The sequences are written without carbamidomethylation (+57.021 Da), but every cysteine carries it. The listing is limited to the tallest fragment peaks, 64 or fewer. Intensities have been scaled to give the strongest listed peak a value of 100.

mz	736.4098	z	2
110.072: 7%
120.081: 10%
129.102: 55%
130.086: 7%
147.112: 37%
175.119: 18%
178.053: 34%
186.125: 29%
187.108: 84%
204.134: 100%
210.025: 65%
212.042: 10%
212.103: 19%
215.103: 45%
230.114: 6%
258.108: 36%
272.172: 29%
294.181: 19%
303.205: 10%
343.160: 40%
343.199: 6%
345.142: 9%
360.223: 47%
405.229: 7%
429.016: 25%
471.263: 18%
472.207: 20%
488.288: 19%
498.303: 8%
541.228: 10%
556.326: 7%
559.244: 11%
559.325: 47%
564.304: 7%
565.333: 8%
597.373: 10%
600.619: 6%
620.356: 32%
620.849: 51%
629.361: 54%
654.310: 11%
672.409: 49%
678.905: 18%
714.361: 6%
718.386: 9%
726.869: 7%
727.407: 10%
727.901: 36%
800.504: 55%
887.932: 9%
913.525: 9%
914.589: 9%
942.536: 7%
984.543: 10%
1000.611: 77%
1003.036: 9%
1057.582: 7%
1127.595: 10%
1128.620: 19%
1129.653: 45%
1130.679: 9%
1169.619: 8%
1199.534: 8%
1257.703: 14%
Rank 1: DVQESLKLAQGVGK [confident]
PTMs: none | Molecular formula: C63H110N18O22 | Calculated mass: 1470.8042 Da | Mass error: +0.6 ppm | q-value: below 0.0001 | Protein's organism: Pseudomonas aeruginosa | Order not shown by the fragments: none
Ion assignments:
- y2, 204.134
- a2, 187.108
- y10, 1000.611
- y1-18, 129.102
- y8, 800.504
- y12^2+, 629.361
- y12-17^2+, 620.849
- y7, 672.409
- y6, 559.325
- y4, 360.223
- y11, 1129.653
- b2, 215.103
- b3, 343.160
- y1, 147.112
- precursor-17^2+, 727.901
- internal QE, 258.108
- y12-18^2+, 620.356
- y2-18, 186.125
- b4, 472.207
- y5, 488.288
- y5-17, 471.263
- y13^2+, 678.905
- y12, 1257.703
- b5, 559.244
- b6-18, 654.310
- precursor-18^2+, 727.407
- b9, 984.543
- b5-18, 541.228
- y3, 303.205
- internal QES, 345.142
- b11, 1169.619
- y11^2+, 565.333
- y1-17, 130.086
- y11-18^2+, 556.326
- y4-17, 343.199
- internal QE-28, 230.114

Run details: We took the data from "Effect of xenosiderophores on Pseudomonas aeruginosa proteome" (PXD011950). This sample is of Pseudomonas aeruginosa PAO1 origin. Conditions of this sample: strain: PAO1; material: cell lysate; medium: iron-starvation medium. Proteolysis was carried out with trypsin. Mass spectrometer: Q Exactive.